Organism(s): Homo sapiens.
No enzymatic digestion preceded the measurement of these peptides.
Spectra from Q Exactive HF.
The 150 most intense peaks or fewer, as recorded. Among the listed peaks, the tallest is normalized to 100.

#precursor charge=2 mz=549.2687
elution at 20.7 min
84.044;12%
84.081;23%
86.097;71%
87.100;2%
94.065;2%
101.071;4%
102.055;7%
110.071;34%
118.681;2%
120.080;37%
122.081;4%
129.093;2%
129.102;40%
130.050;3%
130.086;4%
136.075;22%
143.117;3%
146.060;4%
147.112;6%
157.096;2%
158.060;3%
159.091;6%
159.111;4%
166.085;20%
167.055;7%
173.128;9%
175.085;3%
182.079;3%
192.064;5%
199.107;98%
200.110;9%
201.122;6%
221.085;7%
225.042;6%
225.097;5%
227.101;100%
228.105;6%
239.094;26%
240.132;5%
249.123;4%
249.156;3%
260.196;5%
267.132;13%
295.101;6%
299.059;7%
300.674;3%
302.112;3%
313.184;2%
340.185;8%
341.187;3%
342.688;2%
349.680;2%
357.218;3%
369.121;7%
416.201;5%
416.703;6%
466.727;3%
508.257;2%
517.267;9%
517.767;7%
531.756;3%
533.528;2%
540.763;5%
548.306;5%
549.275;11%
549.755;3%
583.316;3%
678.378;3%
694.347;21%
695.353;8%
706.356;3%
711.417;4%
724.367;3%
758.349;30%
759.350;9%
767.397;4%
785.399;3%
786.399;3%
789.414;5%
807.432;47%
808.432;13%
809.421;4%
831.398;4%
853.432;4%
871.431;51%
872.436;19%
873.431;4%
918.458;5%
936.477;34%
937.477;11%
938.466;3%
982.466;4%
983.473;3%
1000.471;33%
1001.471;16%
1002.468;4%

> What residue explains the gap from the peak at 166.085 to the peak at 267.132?
The separation is 101.047, consistent with threonine (T) at residue mass 101.048.

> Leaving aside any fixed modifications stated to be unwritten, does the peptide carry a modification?
Yes, it has oxidation on M7.

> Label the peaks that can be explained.
166.09 y1; 267.13 y2; 758.35 y6; 871.43 y7; 1000.47 y8; 227.10 b2; 340.19 b3; 583.32 b5; 342.69 b6^2; 831.40 b7; 416.20 b7^2; 466.73 b8^2; 249.12 y2-H2O; 694.35 y6-CH4SO; 807.43 y7-CH4SO; 936.48 y8-CH4SO; 982.47 y8-H2O; 767.40 b7-CH4SO; 199.11 a2; 517.27 parent-CH4SO^2; 173.13 internal-IS-CO; 201.12 internal-IS; 357.22 internal-ISR; 84.04 immonium E-H2O; 86.10 immonium L/I; 102.06 immonium E; 120.08 immonium F; 87.10 immonium L/I 13C; 200.11 a2 13C; 228.11 b2 13C; 341.19 b3 13C; 517.77 parent-CH4SO^2 13C; 695.35 y6-CH4SO 13C; 759.35 y6 13C; 808.43 y7-CH4SO 13C; 872.44 y7 13C; 873.43 y7 13C2; 937.48 y8-CH4SO 13C; 938.47 y8-CH4SO 13C2; 983.47 y8-H2O 13C; 1001.47 y8 13C; 1002.47 y8 13C2

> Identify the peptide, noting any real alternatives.
PEISRTM[Oxidation]TF
Estimated probability: 99%
Other candidates: -

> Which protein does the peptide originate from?
Alpha-1,3-mannosyl-glycoprotein 2-beta-N-acetylglucosaminyltransferase (MGAT1, P26572), residues 306 to 314.